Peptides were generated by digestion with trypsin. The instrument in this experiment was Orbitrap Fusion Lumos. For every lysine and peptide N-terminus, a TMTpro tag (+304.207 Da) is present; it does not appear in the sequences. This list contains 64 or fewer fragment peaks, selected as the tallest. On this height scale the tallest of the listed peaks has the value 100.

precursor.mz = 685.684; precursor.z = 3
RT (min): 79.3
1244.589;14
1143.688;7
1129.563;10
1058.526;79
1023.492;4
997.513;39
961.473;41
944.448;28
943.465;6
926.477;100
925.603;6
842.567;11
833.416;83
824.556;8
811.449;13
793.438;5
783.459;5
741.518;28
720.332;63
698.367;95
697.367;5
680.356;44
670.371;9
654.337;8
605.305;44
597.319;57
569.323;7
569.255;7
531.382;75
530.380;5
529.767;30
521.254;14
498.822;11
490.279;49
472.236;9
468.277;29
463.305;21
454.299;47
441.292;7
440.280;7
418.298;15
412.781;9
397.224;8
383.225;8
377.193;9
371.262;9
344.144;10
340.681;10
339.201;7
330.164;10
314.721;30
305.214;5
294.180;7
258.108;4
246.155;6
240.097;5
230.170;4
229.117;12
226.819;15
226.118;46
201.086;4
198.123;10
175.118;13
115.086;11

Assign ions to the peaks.
y1 at 175.118 | internal-PQ-CO at 198.123 | internal-PQ at 226.118 | internal-ID at 229.117 | y2 at 246.155 | intact tag at 305.214 | internal-TID at 330.164 | internal-PQI at 339.201 | internal-IDD at 344.144 | y3 at 377.193 | a1 at 440.280 | b1 at 468.277 | y8-H2O++ at 472.236 | y4 at 490.279 | y9-NH3++ at 521.254 | y9++ at 529.767 | internal-PQIDD at 569.255 | a2 at 569.323 | b2 at 597.319 | y5 at 605.305 | a3 at 670.371 | b3-H2O at 680.356 | b3 at 698.367 | y6 at 720.332 | a4 at 783.459 | b4-H2O at 793.438 | b4 at 811.449 | y7 at 833.416 | b5 at 926.477 | y8-H2O at 943.465 | y8-NH3 at 944.448 | y8 at 961.473 | b6 at 997.513 | y9 at 1058.526 | y10 at 1129.563 | y11 at 1244.589

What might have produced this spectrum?
YETIDAPQIDDLMAR, 99%

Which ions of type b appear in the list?
b1, b2, b3, b4, b5 and b6.

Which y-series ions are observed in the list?
y1, y2, y3, y4, y5, y6, y7, y8, y9, y10 and y11.

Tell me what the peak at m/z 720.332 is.
At m/z 720.332 the ion is y6, which denotes the last 6 residues (DDLMAR), charge 1+.

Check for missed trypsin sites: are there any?
No site was missed.